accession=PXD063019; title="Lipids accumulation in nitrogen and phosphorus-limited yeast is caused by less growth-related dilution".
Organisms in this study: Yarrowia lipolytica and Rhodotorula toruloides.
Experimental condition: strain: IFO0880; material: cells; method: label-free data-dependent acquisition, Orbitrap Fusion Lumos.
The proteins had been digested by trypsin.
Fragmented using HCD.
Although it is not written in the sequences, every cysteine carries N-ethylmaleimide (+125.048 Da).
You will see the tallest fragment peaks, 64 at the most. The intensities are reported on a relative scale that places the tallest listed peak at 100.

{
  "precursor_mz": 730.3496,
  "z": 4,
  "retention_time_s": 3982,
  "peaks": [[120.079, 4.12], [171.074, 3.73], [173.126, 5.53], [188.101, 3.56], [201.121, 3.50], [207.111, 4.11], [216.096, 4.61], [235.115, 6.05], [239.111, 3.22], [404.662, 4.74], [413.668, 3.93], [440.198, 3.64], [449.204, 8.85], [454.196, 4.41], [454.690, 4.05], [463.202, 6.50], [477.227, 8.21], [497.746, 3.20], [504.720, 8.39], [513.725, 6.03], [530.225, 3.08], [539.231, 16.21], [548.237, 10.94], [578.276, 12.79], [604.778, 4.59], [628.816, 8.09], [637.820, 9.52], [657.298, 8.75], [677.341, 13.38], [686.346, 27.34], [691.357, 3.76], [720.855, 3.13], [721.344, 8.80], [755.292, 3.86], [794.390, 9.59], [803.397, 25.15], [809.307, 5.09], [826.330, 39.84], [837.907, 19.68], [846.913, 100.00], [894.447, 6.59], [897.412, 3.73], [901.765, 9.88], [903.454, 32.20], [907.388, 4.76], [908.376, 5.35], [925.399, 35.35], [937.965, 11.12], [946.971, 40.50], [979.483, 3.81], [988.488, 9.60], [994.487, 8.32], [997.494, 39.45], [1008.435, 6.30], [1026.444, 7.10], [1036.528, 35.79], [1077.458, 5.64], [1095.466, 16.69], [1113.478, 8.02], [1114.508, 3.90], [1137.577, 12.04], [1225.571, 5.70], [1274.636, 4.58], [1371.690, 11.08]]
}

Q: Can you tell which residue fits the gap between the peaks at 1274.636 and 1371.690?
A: The gap amounts to 97.054; the matching residue is proline (P) at residue mass 97.053.

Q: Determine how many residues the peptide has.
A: Length: 28 residues.

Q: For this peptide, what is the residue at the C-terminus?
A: Lysine, i.e. K.

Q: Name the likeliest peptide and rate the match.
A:
  NTGTHEDAVTSLSFSPHTPTFLTGSADK (confident, 99%)

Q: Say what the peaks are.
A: 477.23 is y5, 578.28 is y6 +T, 691.36 is y7 +L, 1036.53 is y10 +PTF, 1137.58 is y11 +T, 1274.64 is y12 +H, 637.82 is y12 2+, 1371.69 is y13 +P, 686.35 is y13 2+, 803.40 is y15 2+ +FS, 846.91 is y16 2+ +S, 903.45 is y17 2+ +L, 946.97 is y18 2+ +S, 997.49 is y19 2+ +T, 901.77 is y26 3+, 216.10 is b2 +NT, 755.29 is b7, 826.33 is b8 +A, 413.67 is b8 2+, 925.40 is b9 +V, 463.20 is b9 2+, 1026.44 is b10 +T, 513.73 is b10 2+, 1113.48 is b11 +S, 657.30 is b13 2+ +LS, 1114.51 is b21 2+, 628.82 is y12-H2O 2+, 677.34 is y13-H2O 2+, 720.86 is y14-H2O 2+, 721.34 is y14-NH3 2+, 794.39 is y15-H2O 2+, 837.91 is y16-H2O 2+, 894.45 is y17-H2O 2+, 937.97 is y18-H2O 2+, 988.49 is y19-H2O 2+, 809.31 is b8-NH3, 404.66 is b8-H2O 2+, 907.39 is b9-H2O, 908.38 is b9-NH3, 454.20 is b9-H2O 2+, 454.69 is b9-NH3 2+, 1008.44 is b10-H2O, 504.72 is b10-H2O 2+, 1095.47 is b11-H2O, 548.24 is b11-H2O 2+, 604.78 is b12-H2O 2+, 188.10 is a2, 173.13 is internal-VT-CO, 201.12 is internal-VT, 239.11 is internal-TH, 120.08 is immonium F

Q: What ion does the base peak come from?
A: That peak, m/z 846.913, is y16 2+: the last 16 residues (SFSPHTPTFLTGSADK), charge 2+.

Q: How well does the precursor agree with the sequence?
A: Error in ppm: -1.3 (calculated m/z 730.3505).